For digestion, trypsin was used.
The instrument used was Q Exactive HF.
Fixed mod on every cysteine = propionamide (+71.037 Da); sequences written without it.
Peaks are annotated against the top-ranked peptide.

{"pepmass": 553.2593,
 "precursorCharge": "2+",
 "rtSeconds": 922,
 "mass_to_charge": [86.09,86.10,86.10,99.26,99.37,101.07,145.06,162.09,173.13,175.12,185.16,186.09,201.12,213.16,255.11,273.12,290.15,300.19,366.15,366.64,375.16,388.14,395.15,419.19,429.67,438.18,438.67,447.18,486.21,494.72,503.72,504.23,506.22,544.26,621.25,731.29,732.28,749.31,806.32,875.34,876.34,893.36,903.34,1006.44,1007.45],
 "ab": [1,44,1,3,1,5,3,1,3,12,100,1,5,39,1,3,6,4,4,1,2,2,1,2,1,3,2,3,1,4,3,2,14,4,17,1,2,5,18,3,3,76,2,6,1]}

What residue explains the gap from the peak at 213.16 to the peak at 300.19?
Gap 87.03: serine (S), residue mass 87.03.

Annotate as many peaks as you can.
| m/z | ion |
|---|---|
| 86.10 | imm. L/I |
| 101.07 | imm. Q |
| 145.06 | internal-SG |
| 173.13 | internal-LS-28 |
| 175.12 | y1 |
| 185.16 | a2 |
| 186.09 | internal-GQ |
| 201.12 | internal-LS |
| 213.16 | b2 |
| 273.12 | y2-17 |
| 290.15 | y2 |
| 300.19 | b3 |
| 366.15 | y6-18^2 |
| 366.64 | y6-17^2 |
| 375.16 | y6^2 |
| 388.14 | internal-SGQD |
| 395.15 | y7-17^2 |
| 419.19 | y3 |
| 438.18 | y8-18^2 |
| 438.67 | y8-17^2 |
| 447.18 | y8^2 |
| 494.72 | y9-18^2 |
| 503.72 | y9^2 |
| 506.22 | y4 |
| 544.26 | prec-18^2 |
| 621.25 | y5 |
| 731.29 | y6-18 |
| 732.28 | y6-17 |
| 749.31 | y6 |
| 806.32 | y7 |
| 875.34 | y8-18 |
| 876.34 | y8-17 |
| 893.36 | y8 |
| 1006.44 | y9 |

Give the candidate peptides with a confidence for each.
VLSGQDSEDR, very high